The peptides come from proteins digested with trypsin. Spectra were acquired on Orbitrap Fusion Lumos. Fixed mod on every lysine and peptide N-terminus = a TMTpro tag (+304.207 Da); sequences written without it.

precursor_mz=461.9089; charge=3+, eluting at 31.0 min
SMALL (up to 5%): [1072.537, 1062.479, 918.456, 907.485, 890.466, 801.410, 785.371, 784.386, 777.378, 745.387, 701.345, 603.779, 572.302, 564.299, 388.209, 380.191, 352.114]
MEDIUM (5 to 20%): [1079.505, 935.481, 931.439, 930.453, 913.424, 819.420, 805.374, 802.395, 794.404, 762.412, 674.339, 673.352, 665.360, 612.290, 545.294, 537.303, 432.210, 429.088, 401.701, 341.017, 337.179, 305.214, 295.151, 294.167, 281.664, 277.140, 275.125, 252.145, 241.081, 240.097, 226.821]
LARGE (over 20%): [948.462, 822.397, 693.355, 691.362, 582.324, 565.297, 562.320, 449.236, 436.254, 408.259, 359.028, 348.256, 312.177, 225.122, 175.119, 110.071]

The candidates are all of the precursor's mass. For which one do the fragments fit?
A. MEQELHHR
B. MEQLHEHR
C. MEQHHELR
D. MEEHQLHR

A = MEQELHHR. Matched b and y ion counts: 15 for A, 9 for B, 7 for C and 7 for D.

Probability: 99%
What each peak is: 175.119: y1, 312.177: y2, 449.236: y3, 225.122: y3²⁺, 562.320: y4, 281.664: y4²⁺, 691.362: y5, 819.420: y6, 948.462: y7, 436.254: b1, 565.297: b2, 693.355: b3, 822.397: b4, 935.481: b5, 1072.537: b6, 294.167: y2-H2O, 295.151: y2-NH3, 432.210: y3-NH3, 545.294: y4-NH3, 673.352: y5-H2O, 674.339: y5-NH3, 337.179: y5-H2O²⁺, 801.410: y6-H2O, 802.395: y6-NH3, 401.701: y6-NH3²⁺, 930.453: y7-H2O, 931.439: y7-NH3, 805.374: b4-NH3, 918.456: b5-NH3, 408.259: a1, 537.303: a2, 665.360: a3, 794.404: a4, 907.485: a5, 275.125: HH internal, 380.191: ELH internal, 388.209: LHH internal, 110.071: Imm-H, 305.214: cleaved tag